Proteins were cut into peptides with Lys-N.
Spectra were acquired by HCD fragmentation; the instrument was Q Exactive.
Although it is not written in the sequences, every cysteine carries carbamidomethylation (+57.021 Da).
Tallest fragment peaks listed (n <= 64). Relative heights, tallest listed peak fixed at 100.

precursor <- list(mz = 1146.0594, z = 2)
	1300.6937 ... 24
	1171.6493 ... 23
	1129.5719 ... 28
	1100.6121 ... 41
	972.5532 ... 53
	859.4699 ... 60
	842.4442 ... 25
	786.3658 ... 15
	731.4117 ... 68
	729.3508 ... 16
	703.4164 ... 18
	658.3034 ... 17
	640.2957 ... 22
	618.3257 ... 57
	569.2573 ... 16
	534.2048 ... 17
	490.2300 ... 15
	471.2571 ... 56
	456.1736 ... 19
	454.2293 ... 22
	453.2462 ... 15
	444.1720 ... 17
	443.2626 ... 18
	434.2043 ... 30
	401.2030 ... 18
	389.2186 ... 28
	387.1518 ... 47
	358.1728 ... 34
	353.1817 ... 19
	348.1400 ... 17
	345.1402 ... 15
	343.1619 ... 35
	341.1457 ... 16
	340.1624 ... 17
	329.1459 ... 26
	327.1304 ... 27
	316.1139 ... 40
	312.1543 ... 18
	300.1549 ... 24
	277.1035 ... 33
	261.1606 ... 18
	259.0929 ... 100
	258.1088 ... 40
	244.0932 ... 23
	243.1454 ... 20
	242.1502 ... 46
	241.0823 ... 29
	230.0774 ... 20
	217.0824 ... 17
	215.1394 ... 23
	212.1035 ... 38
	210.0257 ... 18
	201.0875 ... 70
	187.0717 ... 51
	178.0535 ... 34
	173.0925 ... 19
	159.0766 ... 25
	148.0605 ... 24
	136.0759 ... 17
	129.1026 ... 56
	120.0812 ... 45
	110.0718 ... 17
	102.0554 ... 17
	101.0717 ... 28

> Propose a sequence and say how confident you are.
KNDIFLQLQAEQDTLADAEE
Confidence: secure, 99%
Other contenders: -

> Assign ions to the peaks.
[(101.0717, "imm. Q"), (102.0554, "imm. E"), (120.0812, "imm. F"), (148.0605, "y1"), (159.0766, "AD-28 internal"), (173.0925, "AE-28 internal"), (187.0717, "AD internal"), (201.0875, "AE internal"), (215.1394, "TL internal"), (217.0824, "DT internal"), (230.0774, "ND internal"), (242.1502, "LQ internal"), (243.1454, "b2"), (244.0932, "QD internal"), (258.1088, "EQ internal"), (259.0929, "y2-18"), (261.1606, "IF internal"), (277.1035, "y2"), (300.1549, "LAD internal"), (316.1139, "DAE internal"), (327.1304, "QDT-18 internal"), (329.1459, "QAE internal"), (340.1624, "b3-18"), (341.1457, "b3-17"), (343.1619, "NDI internal"), (345.1402, "QDT internal"), (348.1400, "y3"), (358.1728, "b3"), (387.1518, "ADAE internal"), (389.2186, "FLQ internal"), (401.2030, "DTLA internal"), (443.2626, "a4"), (444.1720, "AEQD internal"), (453.2462, "b4-18"), (454.2293, "b4-17"), (471.2571, "b4"), (490.2300, "NDIF internal"), (534.2048, "y5"), (618.3257, "b5"), (703.4164, "a6"), (731.4117, "b6"), (842.4442, "b7-17"), (859.4699, "b7"), (972.5532, "b8"), (1100.6121, "b9"), (1171.6493, "b10"), (1300.6937, "b11")]

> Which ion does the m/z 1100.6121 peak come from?
mz=1100.6121; ion=b9; description=the first 9 residues (KNDIFLQLQ), charge 1+

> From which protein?
Paramyosin (A0A1I8H0I2), residues 930 to 949; number of other genes with the same peptide: 10.

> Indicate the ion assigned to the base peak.
At m/z 259.0929: y2-18, corresponding to the last 2 residues (EE), charge 1+ after loss of water.

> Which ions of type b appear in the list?
b2, b3, b4, b5, b6, b7, b8, b9, b10 and b11.